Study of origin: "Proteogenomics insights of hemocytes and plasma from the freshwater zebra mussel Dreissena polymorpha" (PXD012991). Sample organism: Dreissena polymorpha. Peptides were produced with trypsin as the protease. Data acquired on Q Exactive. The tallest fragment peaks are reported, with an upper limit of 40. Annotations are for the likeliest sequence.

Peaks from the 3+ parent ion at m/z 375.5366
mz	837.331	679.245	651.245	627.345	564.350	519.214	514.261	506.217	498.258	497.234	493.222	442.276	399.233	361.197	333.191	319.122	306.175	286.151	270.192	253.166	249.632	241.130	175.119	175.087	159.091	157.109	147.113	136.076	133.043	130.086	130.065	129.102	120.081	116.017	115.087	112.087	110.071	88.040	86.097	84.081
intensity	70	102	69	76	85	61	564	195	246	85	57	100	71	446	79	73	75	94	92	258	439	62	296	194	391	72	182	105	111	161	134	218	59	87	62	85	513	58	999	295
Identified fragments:
mz,ion
175.12,y1
361.20,y2
498.26,y3
249.63,y3++
306.18,y4++
286.15,b2
399.23,b3
514.26,b4
627.35,b5
157.11,y1-H2O
497.23,b4-NH3
86.10,imm. L/I
88.04,imm. D
110.07,imm. H
112.09,imm. R-NH3
159.09,imm. W
Top hit: REIDLHWR
Confidence: high
Monoisotopic mass: 1123.5887 Da
Explained intensity: 61%
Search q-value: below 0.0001
Protein: non-specific serine/threonine protein kinase (DPMN_005434, A0A9D4MQ90)
Position in protein: 64-71